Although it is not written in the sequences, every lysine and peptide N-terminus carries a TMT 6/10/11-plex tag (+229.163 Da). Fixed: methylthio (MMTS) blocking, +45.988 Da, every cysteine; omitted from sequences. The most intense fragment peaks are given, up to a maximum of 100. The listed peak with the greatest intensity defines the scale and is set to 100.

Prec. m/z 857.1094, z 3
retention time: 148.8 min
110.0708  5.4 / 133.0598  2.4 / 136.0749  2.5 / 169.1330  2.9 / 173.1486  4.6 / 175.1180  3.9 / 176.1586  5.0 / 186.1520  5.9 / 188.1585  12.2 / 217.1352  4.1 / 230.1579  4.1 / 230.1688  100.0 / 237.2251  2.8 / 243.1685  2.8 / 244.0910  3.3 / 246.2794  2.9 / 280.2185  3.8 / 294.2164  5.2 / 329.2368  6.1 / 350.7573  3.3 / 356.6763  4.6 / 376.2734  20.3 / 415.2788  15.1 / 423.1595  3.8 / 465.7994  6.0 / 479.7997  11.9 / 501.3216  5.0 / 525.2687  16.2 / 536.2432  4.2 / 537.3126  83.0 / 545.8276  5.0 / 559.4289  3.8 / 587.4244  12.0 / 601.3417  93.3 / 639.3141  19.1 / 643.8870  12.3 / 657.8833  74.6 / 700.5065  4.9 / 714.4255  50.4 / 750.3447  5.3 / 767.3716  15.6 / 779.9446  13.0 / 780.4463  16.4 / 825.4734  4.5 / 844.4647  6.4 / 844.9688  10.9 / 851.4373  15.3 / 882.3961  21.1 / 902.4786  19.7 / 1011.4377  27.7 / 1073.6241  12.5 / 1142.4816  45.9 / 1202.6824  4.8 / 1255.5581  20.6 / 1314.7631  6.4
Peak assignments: whole tag (230.1688), internal-DQ (244.0910), b1++ (294.2164), b2++ (350.7573), y1+ (376.2734), b3++ (415.2788), b4++ (479.7997), y2+ (525.2687), b5++ (537.3126), a1+ (559.4289), b1+ (587.4244), b6++ (601.3417), y3+ (639.3141), b7++ (657.8833), b2+ (700.5065), b8++ (714.4255), y4-NH3+ (750.3447), y4+ (767.3716), b9++ (779.9446), b9++ isotope (780.4463), b10++ (844.4647), b10++ isotope (844.9688), parent-NH3+++ (851.4373), y5+ (882.3961), y6+ (1011.4377), b5+ (1073.6241), y7+ (1142.4816), y8+ (1255.5581), b7+ (1314.7631)
What it could be:
  KLEEDQIIMEDQNCK (near certain, 99%)
Modifications: only the fixed ones | Formula: C100[13C]12H188N23[15N]3O35S3 | Mass error: -5.5 ppm | Share of listed intensity explained: 84% | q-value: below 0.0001 | Order taken from the database: none

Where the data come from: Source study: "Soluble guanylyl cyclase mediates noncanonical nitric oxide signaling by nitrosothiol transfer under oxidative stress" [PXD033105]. Species in the dataset: Mus musculus and Rattus norvegicus. Cleaved with trypsin. Acquisition was done on Q Exactive HF.